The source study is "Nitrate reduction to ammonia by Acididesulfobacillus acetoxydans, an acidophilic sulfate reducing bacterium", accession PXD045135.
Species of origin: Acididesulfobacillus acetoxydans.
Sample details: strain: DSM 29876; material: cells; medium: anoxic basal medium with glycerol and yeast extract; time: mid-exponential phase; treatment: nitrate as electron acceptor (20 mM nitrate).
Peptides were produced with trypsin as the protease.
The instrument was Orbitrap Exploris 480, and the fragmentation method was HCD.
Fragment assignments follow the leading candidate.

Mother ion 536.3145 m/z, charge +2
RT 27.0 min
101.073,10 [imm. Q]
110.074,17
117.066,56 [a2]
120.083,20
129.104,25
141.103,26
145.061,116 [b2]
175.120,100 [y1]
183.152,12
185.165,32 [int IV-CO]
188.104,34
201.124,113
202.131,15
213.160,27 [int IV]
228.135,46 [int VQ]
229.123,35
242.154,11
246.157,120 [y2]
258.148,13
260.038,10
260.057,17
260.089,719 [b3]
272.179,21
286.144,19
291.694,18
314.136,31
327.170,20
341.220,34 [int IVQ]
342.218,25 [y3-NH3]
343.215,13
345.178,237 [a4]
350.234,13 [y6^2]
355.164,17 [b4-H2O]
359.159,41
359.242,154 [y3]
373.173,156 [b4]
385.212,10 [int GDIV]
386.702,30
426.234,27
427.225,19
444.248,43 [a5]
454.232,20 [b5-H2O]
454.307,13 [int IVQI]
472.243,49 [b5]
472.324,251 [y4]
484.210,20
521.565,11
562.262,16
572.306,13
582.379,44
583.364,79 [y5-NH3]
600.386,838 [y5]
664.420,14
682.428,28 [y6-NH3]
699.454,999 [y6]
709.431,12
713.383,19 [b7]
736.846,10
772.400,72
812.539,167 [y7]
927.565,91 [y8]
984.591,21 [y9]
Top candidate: SGDIVQILAR [secure, 99%]
Modifications: none
Chemical formula: C46H82N14O15
Mass error: +5.6 ppm
Intensity explained: 85%
Protein's organism: Acididesulfobacillus acetoxydans
Measured neutral mass: 1070.614 Da
Stretches of unproven order: none